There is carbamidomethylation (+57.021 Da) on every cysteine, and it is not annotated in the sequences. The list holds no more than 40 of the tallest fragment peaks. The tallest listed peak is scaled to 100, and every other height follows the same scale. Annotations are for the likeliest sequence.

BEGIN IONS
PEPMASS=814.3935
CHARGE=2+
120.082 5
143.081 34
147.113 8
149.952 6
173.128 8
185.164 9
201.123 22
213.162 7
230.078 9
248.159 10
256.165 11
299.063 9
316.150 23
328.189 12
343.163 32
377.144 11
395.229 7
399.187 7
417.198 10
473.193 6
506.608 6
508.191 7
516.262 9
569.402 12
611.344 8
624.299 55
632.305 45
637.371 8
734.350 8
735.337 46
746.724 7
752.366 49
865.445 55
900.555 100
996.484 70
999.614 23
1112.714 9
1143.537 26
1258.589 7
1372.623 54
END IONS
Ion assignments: 147.113 [y1 +K]; 248.159 [y2 +T]; 395.229 [y3 +F]; 624.299 [y6 +GGD]; 752.366 [y7 +Q]; 865.445 [y8 +I]; 996.484 [y9 +M]; 1143.537 [y10 +F]; 1372.623 [y12 +DN]; 143.081 [b1 +[Carbamyl]-V]; 256.165 [b2 +I]; 632.305 [b5 +DNF]; 734.350 [y7-H2O]; 735.337 [y7-NH3]; 230.078 [internal-DN]; 343.163 [internal-IDN]; 377.144 [internal-DNF]; 120.082 [F immonium]
Best candidate: [Carbamyl]-VIDNFMIQGGDFTK (probable, 85%); another sequence or form (unlikely, 15%)
Elemental formula: C72H110N18O23S
Theoretical neutral mass: 1626.7712 Da
Bond coverage: 10 of 13
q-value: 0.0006
Observed mass: 1626.772 Da
Residues the ladder does not order: D3-N4, G9-D11

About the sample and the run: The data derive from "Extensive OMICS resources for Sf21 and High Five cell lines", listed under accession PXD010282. Organisms in this study: Spodoptera frugiperda and Trichoplusia ni. Sample conditions: strain: High Five; material: cells; extract: tryptic peptides, high pH reversed-phase prefractionated; method: MaxQuant Andromeda peak list, HCD FTMS. The proteins underwent trypsin digestion. The peak lists were processed by MaxQuant, which moves fragments of known charge to their 1+ m/z.